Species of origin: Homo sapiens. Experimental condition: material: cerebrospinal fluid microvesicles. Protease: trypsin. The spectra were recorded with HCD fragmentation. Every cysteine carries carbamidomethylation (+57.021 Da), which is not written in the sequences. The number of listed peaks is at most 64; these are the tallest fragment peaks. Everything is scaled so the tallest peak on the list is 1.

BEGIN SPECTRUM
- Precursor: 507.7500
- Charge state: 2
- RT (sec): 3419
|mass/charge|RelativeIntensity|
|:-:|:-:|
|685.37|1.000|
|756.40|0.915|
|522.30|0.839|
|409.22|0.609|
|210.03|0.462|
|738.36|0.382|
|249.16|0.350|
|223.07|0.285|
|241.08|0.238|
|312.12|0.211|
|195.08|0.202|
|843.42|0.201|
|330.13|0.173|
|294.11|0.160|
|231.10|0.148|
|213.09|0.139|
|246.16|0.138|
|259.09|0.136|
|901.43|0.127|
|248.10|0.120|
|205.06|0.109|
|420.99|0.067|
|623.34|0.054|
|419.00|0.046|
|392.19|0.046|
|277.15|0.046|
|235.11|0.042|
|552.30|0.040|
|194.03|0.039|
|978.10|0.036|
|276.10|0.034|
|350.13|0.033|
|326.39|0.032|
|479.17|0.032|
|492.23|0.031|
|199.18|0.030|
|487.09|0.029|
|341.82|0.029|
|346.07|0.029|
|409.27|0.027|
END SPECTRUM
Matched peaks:
mz,ion
246.16,y2 +AR
409.22,y3 +Y
522.30,y4 +L
685.37,y5 +Y
756.40,y6 +A
259.09,b2 +(ac)-ES
330.13,b3 +A
392.19,y3-NH3
241.08,b2-H2O
312.12,b3-H2O
231.10,a2
235.11,internal AY
249.16,internal YL-CO
277.15,internal YL
Call: (ac)-ESAYLYAR (confidence 99%)
Calculated mass: 1013.4818 Da
Error: +3.6 ppm
Share of listed intensity explained: 64%
Backbone bonds with an ion: 5 of 7
Protein match: Mimecan (OGN, P20774)
Protein's organism: Homo sapiens